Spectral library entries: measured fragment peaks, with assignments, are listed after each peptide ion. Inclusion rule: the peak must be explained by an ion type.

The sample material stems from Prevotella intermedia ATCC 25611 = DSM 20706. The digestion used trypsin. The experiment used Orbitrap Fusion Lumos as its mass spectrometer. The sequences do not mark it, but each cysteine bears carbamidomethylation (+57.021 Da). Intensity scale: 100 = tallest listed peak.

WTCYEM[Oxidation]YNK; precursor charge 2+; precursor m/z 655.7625
pic 129.102 / 100 "y1-H2O"
pic 159.091 / 38 "W immonium"
pic 136.076 / 36 "Y immonium"
pic 147.113 / 33 "y1"
pic 1023.389 / 18 "y7"
pic 424.219 / 13 "y3"
pic 959.390 / 13 "y7-CH4SO"
pic 1060.446 / 10 "y8-CH4SO"
pic 863.359 / 10 "y6"
pic 130.086 / 10 "y1-NH3"
Estimated confidence: almost certain

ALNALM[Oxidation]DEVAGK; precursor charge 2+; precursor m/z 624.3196
pic 157.133 / 100 "a2"
pic 765.345 / 79 "y7"
pic 878.430 / 77 "y8"
pic 185.129 / 72 "b2"
pic 299.172 / 67 "b3"
pic 949.466 / 64 "y9"
pic 1063.511 / 55 "y10"
pic 129.102 / 54 "y1-H2O"
pic 275.172 / 52 "y3"
pic 370.209 / 43 "b4"
pic 147.113 / 43 "y1"
pic 999.508 / 38 "y10-CH4SO"
pic 885.467 / 33 "y9-CH4SO"
pic 814.431 / 31 "y8-CH4SO"
pic 204.135 / 30 "y2"
Estimated confidence: almost certain